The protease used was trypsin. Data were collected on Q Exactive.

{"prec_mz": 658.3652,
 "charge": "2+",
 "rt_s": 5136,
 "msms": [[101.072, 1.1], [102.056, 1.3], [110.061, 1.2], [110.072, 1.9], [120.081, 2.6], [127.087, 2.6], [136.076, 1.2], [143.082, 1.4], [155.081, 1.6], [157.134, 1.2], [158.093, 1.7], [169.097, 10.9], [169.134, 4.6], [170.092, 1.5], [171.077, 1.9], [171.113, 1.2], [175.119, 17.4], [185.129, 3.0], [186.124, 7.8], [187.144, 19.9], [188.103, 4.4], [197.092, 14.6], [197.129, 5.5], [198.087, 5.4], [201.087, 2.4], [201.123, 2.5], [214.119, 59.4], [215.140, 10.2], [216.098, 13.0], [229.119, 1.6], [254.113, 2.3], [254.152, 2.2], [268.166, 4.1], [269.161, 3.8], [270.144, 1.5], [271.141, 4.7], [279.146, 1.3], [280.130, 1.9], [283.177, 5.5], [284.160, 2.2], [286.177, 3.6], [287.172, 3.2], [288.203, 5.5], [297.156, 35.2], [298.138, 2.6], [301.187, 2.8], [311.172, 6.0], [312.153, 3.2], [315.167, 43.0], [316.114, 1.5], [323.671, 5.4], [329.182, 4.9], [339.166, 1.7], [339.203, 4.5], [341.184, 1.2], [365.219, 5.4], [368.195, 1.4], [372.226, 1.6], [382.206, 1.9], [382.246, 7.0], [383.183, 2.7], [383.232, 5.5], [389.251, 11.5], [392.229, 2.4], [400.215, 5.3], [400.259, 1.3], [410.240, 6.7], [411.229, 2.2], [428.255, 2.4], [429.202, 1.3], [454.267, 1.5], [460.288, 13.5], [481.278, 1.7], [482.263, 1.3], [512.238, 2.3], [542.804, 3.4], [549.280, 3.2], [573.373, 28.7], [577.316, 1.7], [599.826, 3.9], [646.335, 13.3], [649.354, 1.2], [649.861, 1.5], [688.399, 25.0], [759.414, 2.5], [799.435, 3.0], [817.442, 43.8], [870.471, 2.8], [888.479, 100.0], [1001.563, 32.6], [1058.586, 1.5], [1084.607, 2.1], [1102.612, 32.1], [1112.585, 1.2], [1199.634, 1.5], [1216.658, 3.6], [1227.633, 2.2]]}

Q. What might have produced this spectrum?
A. {"VNTLAEDLATLR": "almost certain, 99%"}

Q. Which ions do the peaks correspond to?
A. y8 at 888.479, b2 at 214.119, y7 at 817.442, b3 at 315.167, b3-H2O at 297.156, y9 at 1001.563, y10 at 1102.612, y5 at 573.373, y6 at 688.399, int(TL-CO) at 187.144, y1 at 175.119, b2-NH3 at 197.092, y4 at 460.288, int(NT) at 216.098, y3 at 389.251, int(TL) at 215.140, a2 at 186.124, b4-H2O at 410.240, int(NTL-H2O) at 311.172, int(TL-H2O) at 197.129, y2 at 288.203, int(NT-H2O) at 198.087, y7-H2O^2 at 400.215, int(NTL) at 329.182, int(NT-CO) at 188.103, int(TLA-H2O) at 268.166, y11-H2O^2 at 599.826, y11 at 1216.658, int(TLA) at 286.177, y10-H2O^2 at 542.804, a3 at 287.172, y7-H2O at 799.435, int(LA) at 185.129, y8-H2O at 870.471, b3-NH3 at 298.138, int(DL-CO) at 201.123, int(AE) at 201.087, b4 at 428.255, y10-H2O at 1084.607, b5-H2O at 481.278, y1-NH3 at 158.093, int(DL) at 229.119, y3-NH3 at 372.226, int(AED) at 316.114, y11-NH3 at 1199.634, parent-H2O^2 M+1 at 649.861, b5-NH3 at 482.263, E immonium at 102.056, parent-H2O^2 at 649.354, int(LA-CO) at 157.134

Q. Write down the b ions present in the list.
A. b2, b3 and b4.

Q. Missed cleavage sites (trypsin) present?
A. The peptide contains none.

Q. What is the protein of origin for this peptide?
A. Imelysin-like domain-containing protein (Pden_1736, A1B2T9), residues 258 to 269.